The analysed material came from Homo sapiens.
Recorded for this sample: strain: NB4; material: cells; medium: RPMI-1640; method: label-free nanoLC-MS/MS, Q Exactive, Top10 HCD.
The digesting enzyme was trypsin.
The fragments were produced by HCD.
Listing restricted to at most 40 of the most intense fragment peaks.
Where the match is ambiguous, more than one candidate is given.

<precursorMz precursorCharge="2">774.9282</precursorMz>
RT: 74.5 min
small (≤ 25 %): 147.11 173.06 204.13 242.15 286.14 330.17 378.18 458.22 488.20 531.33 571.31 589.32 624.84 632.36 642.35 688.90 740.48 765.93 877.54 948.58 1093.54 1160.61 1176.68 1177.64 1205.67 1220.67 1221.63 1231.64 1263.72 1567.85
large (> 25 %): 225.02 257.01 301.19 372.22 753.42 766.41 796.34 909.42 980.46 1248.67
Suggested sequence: [Carbamyl]-ELSDIAHRIVAPGK
P(correct): 0.99
Molecular formula: C67H113N21O21
Calculated monoisotopic mass: 1547.8420 Da
Share of listed intensity explained: 50%
Backbone bonds with an ion: 11 of 13
Protein: Fructose-bisphosphate aldolase A (ALDOA, P04075)
Identified fragments:
147.11	y1
173.06	b1
204.13	y2
286.14	b2
301.19	y3
372.22	y4
488.20	b4
531.33	y10++
589.32	b10++
624.84	b11++
632.36	y12++
688.90	y13++
740.48	y7
765.93	prec-H2O++
766.41	prec-NH3++
877.54	y8
948.58	y9
1160.61	b10-NH3
1176.68	y11
1177.64	b10
1220.67	a11
1231.64	b11-NH3
1248.67	b11
1263.72	y12